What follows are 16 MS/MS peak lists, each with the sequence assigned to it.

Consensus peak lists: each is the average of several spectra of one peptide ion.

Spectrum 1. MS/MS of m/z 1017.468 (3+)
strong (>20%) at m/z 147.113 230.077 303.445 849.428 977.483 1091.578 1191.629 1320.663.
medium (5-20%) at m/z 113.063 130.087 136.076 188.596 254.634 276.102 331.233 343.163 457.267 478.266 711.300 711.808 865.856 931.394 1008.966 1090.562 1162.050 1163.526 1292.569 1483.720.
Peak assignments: 147.11 (y1 +K), 331.23 (y3 +AL), 478.27 (y4 +M(ox)), 849.43 (y7 +EEL), 977.48 (y8 +Q), 1090.56 (y9 +L), 1191.63 (y10 +T), 1320.66 (y11 +E), 1483.72 (y12 +Y), 230.08 (b2 +DN), 343.16 (b3 +L), 1163.53 (b10), 1292.57 (b11 +E), 865.86 (b14(2+) +M(ox)QY), 130.09 (y1-NH3), 711.30 (b12-H2O(2+)), 711.81 (b12-NH3(2+)), 276.10 (int M(ox)Q), 136.08 (Y immonium)
Top hit: DNLTM(ox)EKSDLEM(ox)QYETLQEELM(ox)ALK (0.99)
Intensity explained: 66%
Cleavages seen: 13 of 24

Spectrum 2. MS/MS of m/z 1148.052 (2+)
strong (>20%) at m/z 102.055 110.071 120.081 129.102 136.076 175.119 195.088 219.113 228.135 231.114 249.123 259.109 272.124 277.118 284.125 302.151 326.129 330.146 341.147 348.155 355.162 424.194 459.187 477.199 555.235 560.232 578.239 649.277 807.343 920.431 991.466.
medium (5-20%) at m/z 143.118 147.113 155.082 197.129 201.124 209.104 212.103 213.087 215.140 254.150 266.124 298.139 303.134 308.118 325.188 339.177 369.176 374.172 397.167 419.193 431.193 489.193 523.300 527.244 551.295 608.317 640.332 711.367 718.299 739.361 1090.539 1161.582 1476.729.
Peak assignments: 578.24 (y5), 807.34 (y8 +GTA), 920.43 (y9 +I), 991.47 (y10 +A), 1090.54 (y11 +V), 1161.58 (y12 +A), 1476.73 (y15 +DSL), 277.12 (b2 +EF), 348.16 (b3 +A), 477.20 (b4 +E), 649.28 (b6 +AT), 259.11 (b2-H2O), 330.15 (b3-H2O), 459.19 (b4-H2O), 102.06 (a1), 249.12 (a2), 195.09 (int HG), 201.12 (int SL), 209.10 (int AH), 219.11 (int FA), 266.12 (int AHG), 272.12 (int AEA), 326.13 (int HGM), 397.17 (int AHGM), 419.19 (int FAEA), 489.19 (int HGMY), 110.07 (H immonium), 120.08 (F immonium), 136.08 (Y immonium)
Top hit: EFAEATGIDSLAVAIGTAHGMYA (0.99)
Intensity explained: 61%
Cleavages seen: 11 of 22

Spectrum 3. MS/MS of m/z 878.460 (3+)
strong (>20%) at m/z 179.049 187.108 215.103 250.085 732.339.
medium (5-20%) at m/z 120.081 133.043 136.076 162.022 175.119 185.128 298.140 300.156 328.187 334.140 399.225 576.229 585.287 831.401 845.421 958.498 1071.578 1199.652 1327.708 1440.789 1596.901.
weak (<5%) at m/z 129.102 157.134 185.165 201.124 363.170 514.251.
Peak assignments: 179.05 (y1 +C(cam)), 250.09 (y2 +A), 363.17 (y3 +I), 215.10 (b2 +DV), 328.19 (b3 +I), 399.23 (b4 +A), 514.25 (b5 +D), 585.29 (b6 +A), 1596.90 (b14), 187.11 (a2), 157.13 (int IA-CO), 185.13 (int IA), 298.14 (int PAE), 300.16 (int IAD), 334.14 (int DAF), 576.23 (int PAEYD), 120.08 (F immonium), 133.04 (C(cam) immonium), 136.08 (Y immonium)
Top hit: DVIADAFLQQILLRPAEYDVIAC(cam) (0.99)
Intensity explained: 76%
Cleavages seen: 9 of 22

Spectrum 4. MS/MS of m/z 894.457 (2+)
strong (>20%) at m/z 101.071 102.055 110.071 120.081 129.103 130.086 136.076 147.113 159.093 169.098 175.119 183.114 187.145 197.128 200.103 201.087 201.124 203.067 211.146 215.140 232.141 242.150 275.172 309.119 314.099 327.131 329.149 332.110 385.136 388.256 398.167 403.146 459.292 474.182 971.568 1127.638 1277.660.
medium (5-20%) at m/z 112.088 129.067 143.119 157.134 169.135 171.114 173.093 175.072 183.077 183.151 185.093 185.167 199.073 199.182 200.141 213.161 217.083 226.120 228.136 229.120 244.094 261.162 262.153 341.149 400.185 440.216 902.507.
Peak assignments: 175.12 (y1 +R), 1277.66 (y11), 199.07 (b2 +E(pyro)S), 327.13 (b3 +Q), 398.17 (b4 +A), 309.12 (b3-H2O), 101.07 (Q immonium), 110.07 (H immonium), 112.09 (R-NH3 immonium), 136.08 (Y immonium)
Top hit: E(pyro)SQAIGDYVLAHAYLR (0.90)
Intensity explained: 21%
Cleavages seen: 5 of 15

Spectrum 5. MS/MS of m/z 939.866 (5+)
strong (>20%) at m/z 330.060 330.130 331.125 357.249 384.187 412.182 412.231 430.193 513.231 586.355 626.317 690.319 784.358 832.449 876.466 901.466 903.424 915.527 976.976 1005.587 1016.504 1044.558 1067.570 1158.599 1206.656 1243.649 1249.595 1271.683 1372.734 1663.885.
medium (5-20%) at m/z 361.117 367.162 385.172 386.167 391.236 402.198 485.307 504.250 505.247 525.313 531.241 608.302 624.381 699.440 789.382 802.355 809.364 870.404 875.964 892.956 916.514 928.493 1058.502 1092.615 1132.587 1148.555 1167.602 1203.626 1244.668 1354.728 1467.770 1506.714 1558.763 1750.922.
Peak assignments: 412.23 (y4), 525.31 (y5 +I), 624.38 (y6 +V), 1005.59 (y10), 1092.62 (y11 +S), 1206.66 (y12 +N), 1467.77 (y14 +NF), 1663.89 (y16 +PV), 832.45 (y16(2+)), 1750.92 (y17 +S), 875.96 (y17(2+)), 1067.57 (y21(2+)), 1167.60 (y23(2+) +AE), 1158.60 (y23-H2O(2+)), 330.13 (int EEA), 361.12 (int AC(cam)E), 386.17 (int AEGQ), 876.47 (y17(2+) 13C)
Top hit: EGTGAM(ox)AAIIGLDDASIAKAC(cam)EEAAEGQVVSPVNFNSPGQVVIAGHK (0.90)
Intensity explained: 29%
Cleavages seen: 11 of 46

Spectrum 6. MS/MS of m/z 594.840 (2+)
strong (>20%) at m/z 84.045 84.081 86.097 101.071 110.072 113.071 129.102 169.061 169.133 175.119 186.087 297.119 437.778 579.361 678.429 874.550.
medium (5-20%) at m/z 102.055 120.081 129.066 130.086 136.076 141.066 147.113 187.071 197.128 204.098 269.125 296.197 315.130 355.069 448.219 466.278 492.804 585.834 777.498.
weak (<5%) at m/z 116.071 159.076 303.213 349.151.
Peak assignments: 175.12 (y1 +R), 303.21 (y2 +K), 466.28 (y3 +Y), 579.36 (y4 +L), 678.43 (y5 +V), 777.50 (y6 +V), 874.55 (y7 +P), 437.78 (y7(2+)), 187.07 (b2 +EG), 315.13 (b3 +Q), 169.06 (b2-H2O), 297.12 (b3-H2O), 102.06 (a1), 159.08 (a2), 585.83 (parent-H2O(2+)), 169.13 (int PV-CO), 186.09 (int GQ), 197.13 (int PV), 296.20 (int PVV), 84.05 (E-H2O immonium), 84.08 (K-NH3 immonium), 86.10 (L/I immonium), 101.07 (Q immonium), 136.08 (Y immonium)
Top hit: EGQPVVLYKR (0.99)
Intensity explained: 76%
Cleavages seen: 8 of 9

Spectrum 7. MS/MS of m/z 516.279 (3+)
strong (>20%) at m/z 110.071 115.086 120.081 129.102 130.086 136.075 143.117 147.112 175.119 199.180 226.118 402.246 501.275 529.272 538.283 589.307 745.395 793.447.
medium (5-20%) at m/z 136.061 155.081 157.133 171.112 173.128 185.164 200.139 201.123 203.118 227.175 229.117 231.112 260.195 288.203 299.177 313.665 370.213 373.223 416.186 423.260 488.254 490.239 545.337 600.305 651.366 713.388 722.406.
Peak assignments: 147.11 (y1 +K), 260.20 (y2 +I), 423.26 (y3 +Y), 538.28 (y4 +N(deam)), 651.37 (y5 +L), 722.41 (y6 +A), 793.45 (y7 +A), 416.19 (b4), 529.27 (b5 +L), 313.67 (b6(2+) +P), 129.10 (y1-H2O), 130.09 (y1-NH3), 501.28 (y9-NH3(2+)), 136.08 (Y immonium)
Top hit: DRSGLPQAALN(deam)YIK (0.99)
Intensity explained: 40%
Cleavages seen: 10 of 13

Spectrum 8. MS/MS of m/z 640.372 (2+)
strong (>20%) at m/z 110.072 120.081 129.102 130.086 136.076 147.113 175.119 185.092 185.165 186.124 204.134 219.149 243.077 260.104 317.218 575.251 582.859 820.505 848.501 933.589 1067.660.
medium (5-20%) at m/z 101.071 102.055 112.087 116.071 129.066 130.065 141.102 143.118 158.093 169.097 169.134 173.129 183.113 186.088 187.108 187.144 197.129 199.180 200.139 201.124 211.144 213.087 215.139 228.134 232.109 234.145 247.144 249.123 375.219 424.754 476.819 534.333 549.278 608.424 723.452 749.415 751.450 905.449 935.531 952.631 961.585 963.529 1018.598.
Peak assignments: 147.11 (y1 +K), 204.13 (y2 +G), 317.22 (y3 +L), 952.63 (y9), 476.82 (y9(2+)), 1067.66 (y10 +N(deam)), 534.33 (y10(2+)), 582.86 (y11(2+) +P), 213.09 (b2 +DP), 963.53 (b9), 129.10 (y1-H2O), 130.09 (y1-NH3), 186.12 (y2-H2O), 187.11 (y2-NH3), 185.09 (a2), 935.53 (a9), 112.09 (R-NH3 immonium)
Top hit: DPN(deam)GIRPLVLGK (0.99)
Intensity explained: 39%
Cleavages seen: 6 of 11

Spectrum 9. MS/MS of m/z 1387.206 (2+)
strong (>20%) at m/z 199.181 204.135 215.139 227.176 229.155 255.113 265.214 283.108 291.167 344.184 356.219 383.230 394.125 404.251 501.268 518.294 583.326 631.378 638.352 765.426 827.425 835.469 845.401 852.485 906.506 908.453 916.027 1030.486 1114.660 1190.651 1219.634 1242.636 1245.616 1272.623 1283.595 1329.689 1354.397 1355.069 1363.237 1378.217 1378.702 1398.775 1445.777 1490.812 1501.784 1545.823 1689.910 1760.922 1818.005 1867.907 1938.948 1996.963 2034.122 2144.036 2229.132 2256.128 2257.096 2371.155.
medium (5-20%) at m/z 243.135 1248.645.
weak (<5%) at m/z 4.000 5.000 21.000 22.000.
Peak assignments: 204.14 (y2 +GK), 291.17 (y3 +S), 404.25 (y4 +L), 518.29 (y5 +N), 631.38 (y6 +L), 835.47 (y8 +GF), 906.51 (y9 +A), 1490.81 (y15), 916.03 (y18(2+) +ALR), 1190.65 (y23(2+)), 1329.69 (y25(2+) +YD), 394.13 (b3 +DYD), 1283.60 (b11), 1867.91 (b17), 1938.95 (b18 +A), 2256.13 (b21 +GFL), 501.27 (y5-NH3), 1378.70 (parent-NH3(2+)), 2257.10 (b21 13C)
Top hit: DYDFSISDALRPLTSSVAGFLNLSGK (0.90)
Intensity explained: 40%
Cleavages seen: 11 of 25

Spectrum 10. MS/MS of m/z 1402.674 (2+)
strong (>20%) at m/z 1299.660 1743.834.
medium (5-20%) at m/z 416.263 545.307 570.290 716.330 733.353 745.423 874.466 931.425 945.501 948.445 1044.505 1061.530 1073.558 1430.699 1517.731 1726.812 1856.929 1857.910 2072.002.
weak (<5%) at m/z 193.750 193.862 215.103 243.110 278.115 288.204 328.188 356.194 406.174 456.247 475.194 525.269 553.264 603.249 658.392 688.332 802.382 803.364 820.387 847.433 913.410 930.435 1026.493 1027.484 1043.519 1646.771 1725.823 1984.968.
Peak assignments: 288.20 (y2 +LR), 416.26 (y3 +Q), 545.31 (y4 +E), 658.39 (y5 +L), 745.42 (y6 +S), 874.47 (y7 +E), 945.50 (y8 +A), 1073.56 (y9 +Q), 1299.66 (y11 +PE), 1430.70 (y12 +M), 1517.73 (y13 +S), 1646.77 (y14 +E), 1743.83 (y15 +P), 1984.97 (y17 +QL), 2072.00 (y18 +S), 215.10 (b2 +DV), 328.19 (b3 +L), 456.25 (b4 +Q), 570.29 (b5 +N), 733.35 (b6 +Y), 820.39 (b7 +S), 948.45 (b8 +Q), 1061.53 (b9 +L), 1725.82 (y15-H2O), 1726.81 (y15-NH3), 553.26 (b5-NH3), 716.33 (b6-NH3), 802.38 (b7-H2O), 803.36 (b7-NH3), 930.44 (b8-H2O), 931.43 (b8-NH3), 1043.52 (b9-H2O), 1044.51 (b9-NH3), 243.11 (int QN), 278.12 (int NY), 356.19 (int LQN), 406.17 (int QNY)
Top hit: DVLQNYSQLPESMPEQAESLEQLR (0.99)
Intensity explained: 85%
Cleavages seen: 20 of 23

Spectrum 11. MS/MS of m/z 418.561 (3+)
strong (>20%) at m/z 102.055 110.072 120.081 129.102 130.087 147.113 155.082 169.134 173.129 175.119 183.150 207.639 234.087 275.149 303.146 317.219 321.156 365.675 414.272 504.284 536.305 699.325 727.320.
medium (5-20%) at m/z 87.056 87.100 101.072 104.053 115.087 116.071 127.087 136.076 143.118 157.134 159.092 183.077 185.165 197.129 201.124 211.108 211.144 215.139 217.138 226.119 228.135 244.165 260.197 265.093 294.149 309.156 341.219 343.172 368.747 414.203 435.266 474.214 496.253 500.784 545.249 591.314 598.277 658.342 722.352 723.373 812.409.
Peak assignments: 147.11 (y1 +K), 260.20 (y2 +L), 317.22 (y3 +G), 414.27 (y4 +P), 207.64 (y4(2+)), 435.27 (y8(2+)), 500.78 (y9(2+) +M), 536.31 (y10(2+) +A), 183.08 (b2 +E(pyro)A), 598.28 (b6), 727.32 (b7 +E), 129.10 (y1-H2O), 130.09 (y1-NH3), 155.08 (a2), 226.12 (a3), 699.33 (a7), 343.17 (int RGE), 474.21 (int MRGE), 102.06 (E immonium), 104.05 (M immonium)
Top hit: E(pyro)AAMRGEIPGLK (0.99)
Intensity explained: 48%
Cleavages seen: 9 of 11

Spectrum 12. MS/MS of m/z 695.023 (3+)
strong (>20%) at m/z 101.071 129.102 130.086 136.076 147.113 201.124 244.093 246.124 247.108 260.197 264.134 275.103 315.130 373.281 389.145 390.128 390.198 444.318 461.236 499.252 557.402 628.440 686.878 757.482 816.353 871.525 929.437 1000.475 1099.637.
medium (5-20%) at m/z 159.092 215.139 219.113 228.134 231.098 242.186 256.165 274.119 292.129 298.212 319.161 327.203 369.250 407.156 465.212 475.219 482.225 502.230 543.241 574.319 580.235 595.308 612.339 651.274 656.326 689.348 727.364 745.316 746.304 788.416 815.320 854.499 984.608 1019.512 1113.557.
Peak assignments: 147.11 (y1 +K), 319.16 (y3 +GD), 390.20 (y4 +A), 461.24 (y5 +A), 574.32 (y6 +I), 689.35 (y7 +D), 788.42 (y8 +V), 129.10 (y1-H2O), 130.09 (y1-NH3), 465.21 (b5-H2O), 580.24 (b6-H2O), 651.27 (b7-H2O)
Top hit: EPANADAILGLTEVDIAAGDK (0.90)
Intensity explained: 16%
Cleavages seen: 7 of 20

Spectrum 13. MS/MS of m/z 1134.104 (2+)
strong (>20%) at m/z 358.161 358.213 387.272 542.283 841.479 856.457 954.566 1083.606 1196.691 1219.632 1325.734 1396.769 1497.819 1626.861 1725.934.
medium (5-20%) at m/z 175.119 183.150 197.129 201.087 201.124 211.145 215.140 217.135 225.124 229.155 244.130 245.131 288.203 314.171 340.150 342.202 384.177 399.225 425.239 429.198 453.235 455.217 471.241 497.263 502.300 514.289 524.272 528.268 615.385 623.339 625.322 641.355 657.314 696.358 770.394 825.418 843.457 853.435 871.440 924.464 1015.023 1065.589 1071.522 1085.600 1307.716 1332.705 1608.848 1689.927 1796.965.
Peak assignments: 175.12 (y1 +R), 288.20 (y2 +L), 387.27 (y3 +V), 502.30 (y4 +D), 615.39 (y5 +L), 841.48 (y7 +PE), 954.57 (y8 +L), 1083.61 (y9 +E), 1196.69 (y10 +I), 1325.73 (y11 +E), 1396.77 (y12 +A), 1497.82 (y13 +T), 1626.86 (y14 +E), 1725.93 (y15 +V), 1796.97 (y16 +A), 358.16 (b3 +ELD), 471.24 (b4 +L), 542.28 (b5 +A), 641.36 (b6 +V), 770.39 (b7 +E), 871.44 (b8 +T), 1071.52 (b10 +AE), 1065.59 (y9-H2O), 1307.72 (y11-H2O), 1608.85 (y14-H2O), 225.12 (b2-H2O), 340.15 (b3-H2O), 453.24 (b4-H2O), 524.27 (b5-H2O), 623.34 (b6-H2O), 853.44 (b8-H2O), 924.46 (b9-H2O), 215.14 (a2), 514.29 (a5), 843.46 (a8), 183.15 (int LP-CO), 201.09 (int AE), 211.15 (int LP), 314.17 (int AEI), 342.20 (int LDL), 399.23 (int DLAV), 455.22 (int PELD)
Top hit: ELDLAVETAEIELPELDVLR (0.99)
Intensity explained: 75%
Cleavages seen: 16 of 19

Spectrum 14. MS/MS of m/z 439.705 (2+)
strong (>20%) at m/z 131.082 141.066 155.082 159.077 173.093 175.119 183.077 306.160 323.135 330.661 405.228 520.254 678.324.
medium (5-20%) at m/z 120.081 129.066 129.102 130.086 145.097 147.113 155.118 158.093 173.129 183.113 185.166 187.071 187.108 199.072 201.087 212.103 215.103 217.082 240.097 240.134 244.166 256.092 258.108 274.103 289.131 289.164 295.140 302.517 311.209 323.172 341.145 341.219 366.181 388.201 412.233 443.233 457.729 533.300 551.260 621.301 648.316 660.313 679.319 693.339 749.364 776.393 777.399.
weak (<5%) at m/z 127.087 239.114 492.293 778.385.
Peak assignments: 175.12 (y1 +R), 306.16 (y2 +M), 405.23 (y3 +V), 520.25 (y4 +D), 621.30 (y5 +T), 678.32 (y6 +G), 749.36 (y7 +A), 201.09 (b2 +EA), 258.11 (b3 +G), 158.09 (y1-NH3), 289.13 (y2-NH3), 388.20 (y3-NH3), 660.31 (y6-H2O), 330.66 (y6-H2O(2+)), 366.18 (y7-H2O(2+)), 183.08 (b2-H2O), 240.10 (b3-H2O), 341.15 (b4-H2O), 173.09 (a2), 129.07 (int AG), 131.08 (int GT-CO), 141.07 (int GT-H2O), 159.08 (int GT), 187.11 (int DV-CO), 199.07 (int TD-H2O), 215.10 (int DV), 217.08 (int TD), 256.09 (int GTD-H2O), 274.10 (int GTD), 679.32 (y6 13C)
Top hit: EAGTDVMR (0.99)
Intensity explained: 69%
Cleavages seen: 7 of 7

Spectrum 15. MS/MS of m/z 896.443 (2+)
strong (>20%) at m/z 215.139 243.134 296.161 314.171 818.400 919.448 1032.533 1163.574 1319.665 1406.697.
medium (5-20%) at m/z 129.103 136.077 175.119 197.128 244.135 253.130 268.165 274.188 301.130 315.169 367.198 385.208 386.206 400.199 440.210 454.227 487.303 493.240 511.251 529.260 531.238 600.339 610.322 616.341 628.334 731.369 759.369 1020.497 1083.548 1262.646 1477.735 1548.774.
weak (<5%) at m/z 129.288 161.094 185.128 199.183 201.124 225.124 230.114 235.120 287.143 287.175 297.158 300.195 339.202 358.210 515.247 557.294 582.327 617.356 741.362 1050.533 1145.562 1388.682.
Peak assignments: 175.12 (y1 +R), 274.19 (y2 +V), 243.13 (b2 +EL), 314.17 (b3 +A), 385.21 (b4 +A), 529.26 (b6 +SG), 628.33 (b7 +V), 759.37 (b8 +M), 225.12 (b2-H2O), 296.16 (b3-H2O), 367.20 (b4-H2O), 454.23 (b5-H2O), 511.25 (b6-H2O), 610.32 (b7-H2O), 741.36 (b8-H2O), 215.14 (a2), 600.34 (a7), 731.37 (a8), 230.11 (int AAS), 315.17 (int ASGV), 244.14 (b2 13C)
Top hit: ELAASGVMLTSDEN(deam)VVR (0.99)
Intensity explained: 30%
Cleavages seen: 8 of 16

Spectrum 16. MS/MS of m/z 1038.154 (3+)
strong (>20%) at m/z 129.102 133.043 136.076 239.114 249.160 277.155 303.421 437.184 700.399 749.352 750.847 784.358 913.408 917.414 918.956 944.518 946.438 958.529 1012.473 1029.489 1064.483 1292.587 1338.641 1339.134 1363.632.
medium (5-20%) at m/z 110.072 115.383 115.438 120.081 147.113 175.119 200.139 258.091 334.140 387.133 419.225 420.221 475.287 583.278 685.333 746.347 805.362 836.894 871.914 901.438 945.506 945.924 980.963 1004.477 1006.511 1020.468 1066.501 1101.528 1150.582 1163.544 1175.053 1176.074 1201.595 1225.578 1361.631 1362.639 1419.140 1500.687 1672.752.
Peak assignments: 175.12 (y1 +R), 420.22 (y4 +GTS), 583.28 (y5 +Y), 746.35 (y6 +Y), 917.41 (y8 +GN), 1064.48 (y9 +F), 1163.54 (y10 +V), 1292.59 (y11 +E), 1363.63 (y12 +A), 1500.69 (y13 +H), 750.85 (y13(2+)), 871.91 (y15(2+) +LE), 980.96 (y17(2+) +AF), 1020.47 (b8-NH3), 1175.05 (b20-H2O(2+)), 334.14 (int DAF), 110.07 (H immonium), 120.08 (F immonium), 136.08 (Y immonium)
Top hit: EFKEM(ox)ISRDAFLEHAEVFGNYYGTSR (0.90)
Intensity explained: 24%
Cleavages seen: 12 of 25

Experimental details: In terms of species, the sample is from Escherichia coli. The spectra were recorded with HCD fragmentation.